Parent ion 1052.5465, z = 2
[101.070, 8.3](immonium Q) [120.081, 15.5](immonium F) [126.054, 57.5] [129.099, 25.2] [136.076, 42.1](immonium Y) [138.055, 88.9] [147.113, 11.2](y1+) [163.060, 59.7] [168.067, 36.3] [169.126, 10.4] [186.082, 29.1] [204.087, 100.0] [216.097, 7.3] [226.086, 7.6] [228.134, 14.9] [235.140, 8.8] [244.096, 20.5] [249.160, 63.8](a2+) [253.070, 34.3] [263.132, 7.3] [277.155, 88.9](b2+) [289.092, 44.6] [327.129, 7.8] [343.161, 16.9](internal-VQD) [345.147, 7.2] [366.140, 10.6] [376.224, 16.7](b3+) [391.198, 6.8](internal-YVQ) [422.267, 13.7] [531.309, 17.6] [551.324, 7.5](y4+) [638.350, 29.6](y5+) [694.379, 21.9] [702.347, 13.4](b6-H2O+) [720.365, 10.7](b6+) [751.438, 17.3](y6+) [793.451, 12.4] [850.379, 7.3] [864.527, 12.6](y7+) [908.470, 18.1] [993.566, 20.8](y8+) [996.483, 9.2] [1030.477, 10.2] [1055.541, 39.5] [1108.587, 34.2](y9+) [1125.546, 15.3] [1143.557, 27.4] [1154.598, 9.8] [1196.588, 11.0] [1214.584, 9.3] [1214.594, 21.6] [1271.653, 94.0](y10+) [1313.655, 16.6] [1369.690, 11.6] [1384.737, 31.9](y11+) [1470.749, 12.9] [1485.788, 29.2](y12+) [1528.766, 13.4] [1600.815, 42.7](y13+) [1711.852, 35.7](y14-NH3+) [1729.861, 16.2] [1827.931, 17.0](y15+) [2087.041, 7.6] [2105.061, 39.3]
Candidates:
* IYVQDTIYDELLSEFKK (high, 99%)
Modifications: none
Formula: C98H150N20O31
Calculated mass: 2103.0776 Da
Precursor mass error: +0.4 ppm
Explained intensity: 42%
Backbone bonds with an ion: 13 of 16
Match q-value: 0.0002
Precursor neutral mass: 2103.078 Da

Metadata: Digest: trypsin.